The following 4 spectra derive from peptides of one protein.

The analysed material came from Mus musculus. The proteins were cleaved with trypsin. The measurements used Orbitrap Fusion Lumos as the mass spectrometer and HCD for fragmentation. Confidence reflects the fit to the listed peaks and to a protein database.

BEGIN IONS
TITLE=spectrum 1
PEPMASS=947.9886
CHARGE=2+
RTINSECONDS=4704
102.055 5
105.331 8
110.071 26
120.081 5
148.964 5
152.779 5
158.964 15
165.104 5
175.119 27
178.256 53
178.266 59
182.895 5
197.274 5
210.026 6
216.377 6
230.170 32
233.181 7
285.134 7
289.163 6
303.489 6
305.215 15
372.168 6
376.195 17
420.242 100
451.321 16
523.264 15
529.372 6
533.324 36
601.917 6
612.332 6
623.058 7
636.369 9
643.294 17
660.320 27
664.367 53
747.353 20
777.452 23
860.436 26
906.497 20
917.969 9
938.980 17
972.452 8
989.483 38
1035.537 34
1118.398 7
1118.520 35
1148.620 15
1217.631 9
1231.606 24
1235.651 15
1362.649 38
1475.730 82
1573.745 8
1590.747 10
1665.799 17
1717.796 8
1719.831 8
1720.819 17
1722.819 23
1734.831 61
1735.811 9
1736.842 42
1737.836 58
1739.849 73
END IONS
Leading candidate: (tmtpro)-DIMIEELSHFSNR [very strong, 99%]
Annotated peaks:
y1 175.119
y2 289.163
y3 376.195
y4 523.264
y5 660.320
y6 747.353
y7 860.436
y8 989.483
y9 1118.520
y10 1231.606
y11 1362.649
y12 1475.730
b1 420.242
b2 533.324
b3 664.367
b4 777.452
b5 906.497
b6 1035.537
b7 1148.620
b8 1235.651
y5-NH3 643.294
y8-NH3 972.452
b8-H2O 1217.631
a3 636.369
prec-H2O(2+) 938.980
internal HF 285.134
internal SHF 372.168
imm. E 102.055
imm. H 110.071
imm. F 120.081
intact tag 305.215

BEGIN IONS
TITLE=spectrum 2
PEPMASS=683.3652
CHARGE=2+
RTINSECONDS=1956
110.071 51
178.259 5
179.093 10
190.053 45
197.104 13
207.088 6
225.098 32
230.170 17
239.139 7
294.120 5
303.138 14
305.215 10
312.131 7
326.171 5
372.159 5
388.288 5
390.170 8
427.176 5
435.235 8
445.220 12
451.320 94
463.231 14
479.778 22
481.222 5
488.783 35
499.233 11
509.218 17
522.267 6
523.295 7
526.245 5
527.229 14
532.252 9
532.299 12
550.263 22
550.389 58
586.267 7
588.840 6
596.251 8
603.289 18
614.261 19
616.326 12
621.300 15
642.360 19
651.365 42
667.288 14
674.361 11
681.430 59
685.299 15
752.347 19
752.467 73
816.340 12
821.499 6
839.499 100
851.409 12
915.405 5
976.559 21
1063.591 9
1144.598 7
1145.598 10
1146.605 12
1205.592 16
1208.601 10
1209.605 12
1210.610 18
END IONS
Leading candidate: (ac)-M(ox)LSHSAMVK(tmtpro) [very strong, 99%]
Annotated peaks:
y1 451.320
y2 550.389
y3 681.430
y4 752.467
y5 839.499
y6 976.559
y6(2+) 488.783
y7 1063.591
y7(2+) 532.299
y8(2+) 588.840
b1 190.053
b2 303.138
b3 390.170
b4 527.229
b5 614.261
b6 685.299
b7 816.340
b8 915.405
y6-H2O(2+) 479.778
y7-H2O(2+) 523.295
b2-CH4SO 239.139
b3-CH4SO 326.171
b3-H2O 372.159
b4-CH4SO 463.231
b4-H2O 509.218
b5-CH4SO 550.263
b5-H2O 596.251
b6-CH4SO 621.300
b6-H2O 667.288
b8-CH4SO 851.409
a4 499.233
a5 586.267
prec-CH4SO(2+) 651.365
prec-H2O(2+) 674.361
internal SH-CO 197.104
internal SH-H2O 207.088
internal SH 225.098
internal SHS-H2O 294.120
internal SHS 312.131
internal HSAM 427.176
imm. H 110.071
intact tag 305.215

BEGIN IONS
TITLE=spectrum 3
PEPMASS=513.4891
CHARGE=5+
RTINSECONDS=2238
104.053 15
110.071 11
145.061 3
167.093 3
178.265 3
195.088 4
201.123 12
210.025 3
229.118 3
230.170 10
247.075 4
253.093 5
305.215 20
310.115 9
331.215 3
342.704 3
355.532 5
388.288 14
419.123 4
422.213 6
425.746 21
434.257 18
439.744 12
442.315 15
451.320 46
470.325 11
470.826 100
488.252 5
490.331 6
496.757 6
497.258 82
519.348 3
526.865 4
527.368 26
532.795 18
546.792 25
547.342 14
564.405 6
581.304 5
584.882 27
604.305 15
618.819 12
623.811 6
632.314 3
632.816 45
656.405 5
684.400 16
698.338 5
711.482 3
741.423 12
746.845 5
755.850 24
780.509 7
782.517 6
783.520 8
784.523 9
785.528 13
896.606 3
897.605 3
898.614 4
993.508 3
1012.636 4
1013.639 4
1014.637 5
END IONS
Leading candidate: (tmtpro)-EIHGHDVDGMDLGK(tmtpro)K(tmtpro) [very strong, 99%]
Annotated peaks:
y1 451.320
y2(2+) 442.315
y3(2+) 470.826
y4(2+) 527.368
y5(2+) 584.882
b1 434.257
b2 547.342
b3 684.400
b3(2+) 342.704
b4 741.423
b5(2+) 439.744
b6 993.508
b6(2+) 497.258
b7(2+) 546.792
b8(2+) 604.305
b9(2+) 632.816
b9(3+) 422.213
b10(2+) 698.338
b11(2+) 755.850
b6-H2O(2+) 488.252
b9-H2O(2+) 623.811
b11-H2O(2+) 746.845
a2 519.348
a3 656.405
internal HG-CO 167.093
internal HG 195.088
internal DL-CO 201.123
internal DL 229.118
internal MD 247.075
internal HD 253.093
internal GHD 310.115
internal DGMD 419.123
internal GK(tmtpro) 490.331
imm. M 104.053
imm. H 110.071
intact tag 305.215

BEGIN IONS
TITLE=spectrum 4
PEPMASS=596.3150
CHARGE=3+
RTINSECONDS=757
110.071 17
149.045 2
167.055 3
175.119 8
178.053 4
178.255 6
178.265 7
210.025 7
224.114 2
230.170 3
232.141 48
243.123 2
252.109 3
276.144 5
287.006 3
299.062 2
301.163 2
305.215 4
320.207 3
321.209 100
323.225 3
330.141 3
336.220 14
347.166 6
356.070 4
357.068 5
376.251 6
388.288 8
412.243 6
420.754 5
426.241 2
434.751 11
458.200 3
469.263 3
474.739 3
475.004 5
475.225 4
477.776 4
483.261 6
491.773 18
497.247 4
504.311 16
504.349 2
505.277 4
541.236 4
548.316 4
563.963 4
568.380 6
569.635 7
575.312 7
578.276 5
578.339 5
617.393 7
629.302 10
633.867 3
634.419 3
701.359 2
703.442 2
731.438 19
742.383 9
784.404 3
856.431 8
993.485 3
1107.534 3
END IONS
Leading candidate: (tmtpro)-AQINHNIAM(ox)QNGR [very strong, 99%]
Annotated peaks:
y1 175.119
y2 232.141
b1 376.251
b2 504.311
b3 617.393
b4 731.438
b5(2+) 434.751
b6(2+) 491.773
b7(2+) 548.316
b5-NH3(2+) 426.241
b6-NH3(2+) 483.261
a4 703.442
imm. H 110.071
intact tag 305.215

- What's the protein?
  Myozenin-2 (Myoz2, Q9JJW5).

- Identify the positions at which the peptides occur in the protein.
  MLSHSAMVK (1-9), EIHGHDVDGMDLGKK (21-35), DIMIEELSHFSNR (41-53), AQINHNIAMQNGR (79-91).

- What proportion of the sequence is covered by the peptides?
  50 of 264 amino acid residues (19%).